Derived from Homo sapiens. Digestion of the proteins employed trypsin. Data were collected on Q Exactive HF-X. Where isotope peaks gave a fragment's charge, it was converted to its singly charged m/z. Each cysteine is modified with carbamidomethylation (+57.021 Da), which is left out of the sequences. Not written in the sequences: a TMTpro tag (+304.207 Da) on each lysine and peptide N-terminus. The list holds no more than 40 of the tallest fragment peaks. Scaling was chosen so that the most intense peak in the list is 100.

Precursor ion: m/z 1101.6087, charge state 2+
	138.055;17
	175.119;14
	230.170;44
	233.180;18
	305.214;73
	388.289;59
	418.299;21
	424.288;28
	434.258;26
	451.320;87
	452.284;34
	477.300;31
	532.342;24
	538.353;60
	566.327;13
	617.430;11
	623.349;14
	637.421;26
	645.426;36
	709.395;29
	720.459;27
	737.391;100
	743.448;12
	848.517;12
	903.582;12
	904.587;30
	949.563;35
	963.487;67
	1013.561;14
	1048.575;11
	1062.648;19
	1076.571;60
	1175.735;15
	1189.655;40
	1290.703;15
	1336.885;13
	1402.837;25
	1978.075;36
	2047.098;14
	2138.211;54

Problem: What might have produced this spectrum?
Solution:
* FGGGNPELLTQM[+15.9949]VSK | secure, 99%

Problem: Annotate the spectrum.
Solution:
451.320,y1
538.353,y2
637.421,y3
1013.561,y6
452.284,b1
566.327,b3
623.349,b4
737.391,b5
963.487,b7
1076.571,b8
1189.655,b9
1290.703,b10
720.459,y4-64
848.517,y5-64
949.563,y6-64
1062.648,y7-64
1175.735,y8-64
424.288,a1
709.395,a5
1048.575,a8
305.214,cleaved tag

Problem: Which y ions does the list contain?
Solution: y1, y2, y3 and y6.

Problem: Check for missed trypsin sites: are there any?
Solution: None were missed.

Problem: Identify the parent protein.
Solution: Trifunctional enzyme subunit alpha, mitochondrial (HADHA, P40939), residues 611 to 625.

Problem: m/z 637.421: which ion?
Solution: For m/z 637.421, the assignment is y3: the last 3 residues (VSK), charge 1+.